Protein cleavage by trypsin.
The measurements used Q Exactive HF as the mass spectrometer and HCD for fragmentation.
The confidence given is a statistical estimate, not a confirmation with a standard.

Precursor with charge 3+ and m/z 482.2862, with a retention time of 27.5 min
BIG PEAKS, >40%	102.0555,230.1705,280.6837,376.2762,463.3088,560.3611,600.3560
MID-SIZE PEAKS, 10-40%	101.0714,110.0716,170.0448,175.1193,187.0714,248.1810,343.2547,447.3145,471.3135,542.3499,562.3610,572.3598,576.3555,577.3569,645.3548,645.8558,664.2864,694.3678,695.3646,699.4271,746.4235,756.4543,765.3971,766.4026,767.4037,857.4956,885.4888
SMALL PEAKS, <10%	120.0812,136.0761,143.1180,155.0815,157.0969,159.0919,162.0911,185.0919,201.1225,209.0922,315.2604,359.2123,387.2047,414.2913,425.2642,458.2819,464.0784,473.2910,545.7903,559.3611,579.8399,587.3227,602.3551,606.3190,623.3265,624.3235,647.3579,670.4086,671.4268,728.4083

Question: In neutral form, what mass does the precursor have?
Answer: Using (m/z − 1.00728) × 3, the mass is 1443.837 Da.

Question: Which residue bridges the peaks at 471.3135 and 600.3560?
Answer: Delta = 129.0425; match: glutamate (E) (residue mass 129.0426).

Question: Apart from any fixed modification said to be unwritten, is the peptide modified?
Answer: Yes. To be listed: a TMT 6/10/11-plex tag on the N-terminus and a TMT 6/10/11-plex tag on K9.

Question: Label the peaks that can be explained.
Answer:
101.0714 imm(Q)
102.0555 imm(E)
157.0969 int VG
185.0919 int PS
187.0714 int GE
230.1705 intact tag
280.6837 y3++
315.2604 a1
343.2547 b1
376.2762 y1
463.3088 y2
471.3135 b2
542.3499 y3-H2O
560.3611 y3
572.3598 a3
600.3560 b3
671.4268 a4
699.4271 b4
728.4083 y5-H2O
746.4235 y5
857.4956 a6
885.4888 b6

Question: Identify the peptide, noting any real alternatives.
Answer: {"[TMT6plex]-IQEVGEPSK[TMT6plex]": 0.99}

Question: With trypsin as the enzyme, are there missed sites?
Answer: None were missed.